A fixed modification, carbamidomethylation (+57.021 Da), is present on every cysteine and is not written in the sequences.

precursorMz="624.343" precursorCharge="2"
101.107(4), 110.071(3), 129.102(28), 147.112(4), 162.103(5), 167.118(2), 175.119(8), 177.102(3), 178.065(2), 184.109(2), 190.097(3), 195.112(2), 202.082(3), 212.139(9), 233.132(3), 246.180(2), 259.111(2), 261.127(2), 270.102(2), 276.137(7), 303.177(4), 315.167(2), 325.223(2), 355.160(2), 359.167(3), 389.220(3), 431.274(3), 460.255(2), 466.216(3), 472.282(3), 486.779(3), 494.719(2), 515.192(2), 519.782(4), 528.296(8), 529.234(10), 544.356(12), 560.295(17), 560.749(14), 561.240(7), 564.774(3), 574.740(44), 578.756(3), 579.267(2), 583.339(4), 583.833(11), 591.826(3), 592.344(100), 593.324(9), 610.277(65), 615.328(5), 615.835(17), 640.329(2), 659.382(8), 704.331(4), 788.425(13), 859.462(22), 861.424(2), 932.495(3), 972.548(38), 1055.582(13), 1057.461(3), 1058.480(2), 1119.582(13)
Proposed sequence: KM(+15.99)LAEDLKQR - 0.99
Intensity explained: 53%
Cleavages seen: 9 of 9
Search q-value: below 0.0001
Neutral mass: 1246.671 Da
Fragment matches:
101.107 a_1
175.119 y_1
212.139 b_2-CH4SO
259.111 b_2-NH3
276.137 b_2
303.177 y_2
325.223 b_3-CH4SO
389.220 b_3
431.274 y_3
460.255 b_4
486.779 y_8²⁺
528.296 y_9-CH4SO²⁺
544.356 y_4
560.295 y_9²⁺
592.344 p-CH4SO²⁺
615.835 p-NH3²⁺
640.329 b_6-CH4SO
659.382 y_5
704.331 b_6
788.425 y_6
859.462 y_7
972.548 y_8
1055.582 y_9-CH4SO
1119.582 y_9

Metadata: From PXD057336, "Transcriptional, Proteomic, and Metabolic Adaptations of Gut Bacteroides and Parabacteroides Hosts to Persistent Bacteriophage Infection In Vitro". The proteins were cleaved with trypsin. For these measurements the instrument was Orbitrap Exploris 480 and fragmentation was done by HCD.